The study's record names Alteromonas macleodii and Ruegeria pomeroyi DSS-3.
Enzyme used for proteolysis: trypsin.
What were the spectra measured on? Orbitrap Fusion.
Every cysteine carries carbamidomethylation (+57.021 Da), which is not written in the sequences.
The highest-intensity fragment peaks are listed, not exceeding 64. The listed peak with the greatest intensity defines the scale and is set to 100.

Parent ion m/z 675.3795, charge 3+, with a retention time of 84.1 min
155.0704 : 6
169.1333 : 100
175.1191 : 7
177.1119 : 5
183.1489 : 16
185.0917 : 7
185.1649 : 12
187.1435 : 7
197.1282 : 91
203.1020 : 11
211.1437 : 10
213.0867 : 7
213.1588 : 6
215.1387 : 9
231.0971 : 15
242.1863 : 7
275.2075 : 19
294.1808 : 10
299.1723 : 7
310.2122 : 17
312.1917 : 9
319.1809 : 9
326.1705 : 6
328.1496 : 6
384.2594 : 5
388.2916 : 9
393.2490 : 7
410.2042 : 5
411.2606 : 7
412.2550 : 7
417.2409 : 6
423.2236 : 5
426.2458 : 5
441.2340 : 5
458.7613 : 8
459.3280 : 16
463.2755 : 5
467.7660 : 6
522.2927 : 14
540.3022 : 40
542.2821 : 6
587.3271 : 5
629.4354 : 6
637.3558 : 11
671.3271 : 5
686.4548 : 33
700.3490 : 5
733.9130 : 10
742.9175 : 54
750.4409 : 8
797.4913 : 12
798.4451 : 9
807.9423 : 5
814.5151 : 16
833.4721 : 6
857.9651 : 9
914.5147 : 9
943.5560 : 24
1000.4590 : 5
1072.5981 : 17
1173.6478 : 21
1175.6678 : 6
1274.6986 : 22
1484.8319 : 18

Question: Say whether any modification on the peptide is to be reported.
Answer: Modifications to report: none.

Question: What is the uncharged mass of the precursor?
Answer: Result 2023.117 Da; calc: (m/z − 1.00728) × 3.

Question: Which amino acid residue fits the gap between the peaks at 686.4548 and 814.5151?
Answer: The gap is 128.0603, which matches glutamine (Q), residue mass 128.0586.

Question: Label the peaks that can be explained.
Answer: 169.1333 a2; 197.1282 b2; 742.9175 y14^2+; 540.3022 b5; 686.4548 y7; 943.5560 y9; 1274.6986 y12; 1173.6478 y11; 275.2075 y2; 1484.8319 y14; 310.2122 b3; 1072.5981 y10; 183.1489 int(PL-CO); 459.3280 y4; 814.5151 y8; 231.0971 int(TE); 522.2927 b5-H2O; 797.4913 y8-NH3; 185.1649 int(VI-CO); 637.3558 b6; 203.1020 int(TT); 294.1808 int(PLT-H2O); 211.1437 int(PL); 733.9130 y14-H2O^2+; 312.1917 int(PLT); 215.1387 int(IT); 857.9651 y16^2+; 388.2916 y3; 914.5147 y17^2+; 750.4409 b7; 187.1435 int(IT-CO); 185.0917 int(TT-H2O); 299.1723 int(GGIA); 393.2490 b4-H2O; 213.0867 int(TE-H2O); 242.1863 int(LK); 411.2606 b4; 629.4354 y6; 542.2821 int(PLTTE); 328.1496 int(TEP); 213.1588 int(VI); 833.4721 b8-H2O; 463.2755 y9-H2O^2+; 441.2340 int(ITEP); 671.3271 int(PLTTEE); 587.3271 y11^2+

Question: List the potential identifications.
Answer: PVITEPLTTEEQGGIALKK
Conf.: 99%

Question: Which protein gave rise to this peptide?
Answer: Succinate dehydrogenase flavoprotein subunit (sdhA, Q5LXE8, Ruegeria pomeroyi), residues 575 to 593.